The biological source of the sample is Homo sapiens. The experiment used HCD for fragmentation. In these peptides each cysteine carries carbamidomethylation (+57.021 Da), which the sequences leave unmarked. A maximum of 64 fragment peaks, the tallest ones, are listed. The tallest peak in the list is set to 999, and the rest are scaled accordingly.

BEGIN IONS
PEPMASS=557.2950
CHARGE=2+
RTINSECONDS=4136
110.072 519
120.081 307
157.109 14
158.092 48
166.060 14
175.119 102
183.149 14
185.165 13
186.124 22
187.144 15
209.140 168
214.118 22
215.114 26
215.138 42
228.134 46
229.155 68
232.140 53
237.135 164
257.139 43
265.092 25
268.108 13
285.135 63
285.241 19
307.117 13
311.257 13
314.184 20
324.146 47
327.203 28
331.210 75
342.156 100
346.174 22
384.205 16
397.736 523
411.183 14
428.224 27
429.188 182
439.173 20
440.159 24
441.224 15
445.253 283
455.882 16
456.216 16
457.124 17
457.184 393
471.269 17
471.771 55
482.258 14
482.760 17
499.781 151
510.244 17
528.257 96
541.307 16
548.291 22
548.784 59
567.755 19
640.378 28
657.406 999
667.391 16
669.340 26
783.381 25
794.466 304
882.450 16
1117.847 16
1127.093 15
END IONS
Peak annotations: 110.072 imm. H; 120.081 imm. F; 157.109 y1-H2O; 158.092 y1-NH3; 175.119 y1; 186.124 NV-CO internal; 209.140 HV-CO internal; 214.118 NV internal; 215.114 y2-NH3; 228.134 IN internal; 232.140 y2; 237.135 HV internal; 257.139 FH-CO internal; 285.135 FH internal; 314.184 y3-NH3; 327.203 VIN internal; 331.210 y3; 342.156 GFH internal; 384.205 FHV internal; 397.736 y7++; 428.224 y4-NH3; 429.188 a4; 439.173 b4-H2O; 441.224 GFHV internal; 445.253 y4; 457.184 b4; 471.269 y8++; 499.781 y9++; 541.307 y5-NH3; 548.291 precursor-H2O++; 548.784 precursor-NH3++; 640.378 y6-NH3; 657.406 y6; 669.340 b6; 783.381 b7; 794.466 y7; 882.450 b8
Ranked matches:
* DGFHVINVGR - very high, 99%
Mods: none
Formula: C49H76N16O14
Intensity explained: 88%
Cleavages seen: 8 of 9
Taxon: Homo sapiens
Precursor neutral mass: 1112.575 Da